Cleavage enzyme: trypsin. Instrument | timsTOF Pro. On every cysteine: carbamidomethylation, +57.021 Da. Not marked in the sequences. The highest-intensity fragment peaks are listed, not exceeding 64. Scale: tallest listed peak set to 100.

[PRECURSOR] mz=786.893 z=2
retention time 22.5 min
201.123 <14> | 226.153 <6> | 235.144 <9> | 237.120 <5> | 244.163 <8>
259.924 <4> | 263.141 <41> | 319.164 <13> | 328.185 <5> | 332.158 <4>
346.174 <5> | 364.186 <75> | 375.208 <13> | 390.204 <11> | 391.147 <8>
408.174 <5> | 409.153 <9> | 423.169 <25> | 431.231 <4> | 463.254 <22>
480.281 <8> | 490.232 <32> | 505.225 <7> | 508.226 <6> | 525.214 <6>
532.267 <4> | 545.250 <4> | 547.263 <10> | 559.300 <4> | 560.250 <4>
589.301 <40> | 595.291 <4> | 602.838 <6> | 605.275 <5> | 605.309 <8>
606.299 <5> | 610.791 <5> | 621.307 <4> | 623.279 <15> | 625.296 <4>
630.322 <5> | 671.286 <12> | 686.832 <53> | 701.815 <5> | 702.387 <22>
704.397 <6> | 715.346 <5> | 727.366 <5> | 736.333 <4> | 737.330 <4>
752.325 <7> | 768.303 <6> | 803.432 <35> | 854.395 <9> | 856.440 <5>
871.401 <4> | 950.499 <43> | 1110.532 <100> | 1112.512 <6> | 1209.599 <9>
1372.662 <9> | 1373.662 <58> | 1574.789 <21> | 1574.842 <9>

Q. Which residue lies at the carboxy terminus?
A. K, that is, lysine.

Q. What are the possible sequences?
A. TVYVCFTLVDMPK (prob. 99%)

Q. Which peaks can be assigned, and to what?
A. y9 = 1110.532, b3 = 364.186, y11²⁺ = 686.832, y8 = 950.499, VY internal = 263.141, y5 = 589.301, y7 = 803.432, y4 = 490.232, YVC internal = 423.169, y6 = 702.387, b4 = 463.254, b5 = 623.279, b2 = 201.123, y3 = 375.208, VY-CO internal = 235.144, y10 = 1209.599, CFT internal = 409.153, y11 = 1372.662, y2 = 244.163, y10²⁺ = 605.309, y2-H2O = 226.153, b3-H2O = 346.174, y12-H2O²⁺ = 727.366, LVD internal = 328.185, b5-H2O = 605.275, a5 = 595.291, b7 = 871.401

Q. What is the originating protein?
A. Vacuolar v-SNARE NYV1 (NYV1, Q12255), residues 90 to 102.